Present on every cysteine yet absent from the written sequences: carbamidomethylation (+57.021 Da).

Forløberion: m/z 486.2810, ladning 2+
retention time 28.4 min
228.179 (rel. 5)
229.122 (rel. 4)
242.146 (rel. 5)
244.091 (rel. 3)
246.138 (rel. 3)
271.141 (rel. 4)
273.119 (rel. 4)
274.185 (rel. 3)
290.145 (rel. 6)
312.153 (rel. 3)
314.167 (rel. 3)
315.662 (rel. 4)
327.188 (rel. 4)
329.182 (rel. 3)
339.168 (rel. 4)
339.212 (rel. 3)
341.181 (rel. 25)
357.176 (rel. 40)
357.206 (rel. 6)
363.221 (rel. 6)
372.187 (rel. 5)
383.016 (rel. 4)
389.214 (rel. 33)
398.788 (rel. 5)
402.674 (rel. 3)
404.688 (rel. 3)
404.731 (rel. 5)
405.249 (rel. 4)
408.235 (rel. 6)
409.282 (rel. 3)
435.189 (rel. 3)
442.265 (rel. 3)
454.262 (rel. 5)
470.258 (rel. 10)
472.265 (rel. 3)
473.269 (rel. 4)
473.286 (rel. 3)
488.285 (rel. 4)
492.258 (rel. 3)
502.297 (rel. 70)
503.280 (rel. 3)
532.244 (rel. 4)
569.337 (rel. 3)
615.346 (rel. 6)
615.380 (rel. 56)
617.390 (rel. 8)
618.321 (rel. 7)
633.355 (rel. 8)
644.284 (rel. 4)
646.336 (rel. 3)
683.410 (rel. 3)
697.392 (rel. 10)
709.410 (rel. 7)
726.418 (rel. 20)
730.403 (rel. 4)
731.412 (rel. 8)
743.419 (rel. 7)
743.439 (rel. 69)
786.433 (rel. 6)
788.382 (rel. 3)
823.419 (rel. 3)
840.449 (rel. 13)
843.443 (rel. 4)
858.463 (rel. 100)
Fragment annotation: internal-DQ 244.09, y2-NH3 273.12, y2 290.15, a3 329.18, b3-H2O 339.17, b3 357.18, y6-H2O(2+) 363.22, y3-NH3 372.19, y3 389.21, a4 442.27, b4 470.26, y4 502.30, y5 615.38, y6-NH3 726.42, y6 743.44, y7-H2O 840.45, y7 858.46
Call: IDQLLVDR (firm, 99%)
Elemental formula: C42H74N12O14; Calculated monoisotopic mass: 970.5447 Da; Organism: Caulobacter vibrioides; Precursor neutral mass: 970.547 Da

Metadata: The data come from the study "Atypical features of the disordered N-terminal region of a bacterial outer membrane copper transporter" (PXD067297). The sample derives from Caulobacter vibrioides NA1000. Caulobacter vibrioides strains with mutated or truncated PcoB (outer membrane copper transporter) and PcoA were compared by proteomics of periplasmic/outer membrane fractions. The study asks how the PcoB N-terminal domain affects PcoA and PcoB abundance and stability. The sample: strain: NA1000; medium: PYE. The protein sample was treated with trypsin for digestion. MS used: timsTOF Pro.